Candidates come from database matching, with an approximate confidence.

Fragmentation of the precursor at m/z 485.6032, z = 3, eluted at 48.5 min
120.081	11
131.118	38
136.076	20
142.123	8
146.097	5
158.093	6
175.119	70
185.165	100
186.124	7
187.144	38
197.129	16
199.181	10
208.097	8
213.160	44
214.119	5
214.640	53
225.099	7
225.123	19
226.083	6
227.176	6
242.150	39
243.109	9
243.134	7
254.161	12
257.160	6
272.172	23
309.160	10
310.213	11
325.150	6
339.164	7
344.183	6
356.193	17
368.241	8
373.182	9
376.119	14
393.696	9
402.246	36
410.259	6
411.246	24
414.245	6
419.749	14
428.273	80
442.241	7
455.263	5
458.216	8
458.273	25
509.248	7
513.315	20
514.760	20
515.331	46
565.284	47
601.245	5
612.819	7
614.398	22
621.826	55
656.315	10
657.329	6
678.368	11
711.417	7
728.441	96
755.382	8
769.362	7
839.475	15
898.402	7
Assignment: VLLTLEENDPRR, 99%
Elemental formula: C62H107N19O21 | Theoretical neutral mass: 1453.7889 Da | Bond coverage: 8 of 11 | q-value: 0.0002 | Residues the ladder does not order: E7-D9, P10-R11
Labelled peaks: y1-NH3 = 158.093, y1 = 175.119, a2 = 185.165, internal LL-CO = 199.181, b2 = 213.160, y3^2+ = 214.640, internal LE-H2O = 225.123, internal LL = 227.176, internal LE = 243.134, internal PR = 254.161, internal TLE = 344.183, y6^2+ = 393.696, y3-NH3 = 411.246, y3 = 428.273, y7^2+ = 458.216, y8^2+ = 514.760, y9^2+ = 565.284, y10-H2O^2+ = 612.819, y10^2+ = 621.826, y11^2+ = 678.368, y6-NH3 = 769.362, y7-NH3 = 898.402

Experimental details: Enzyme: trypsin.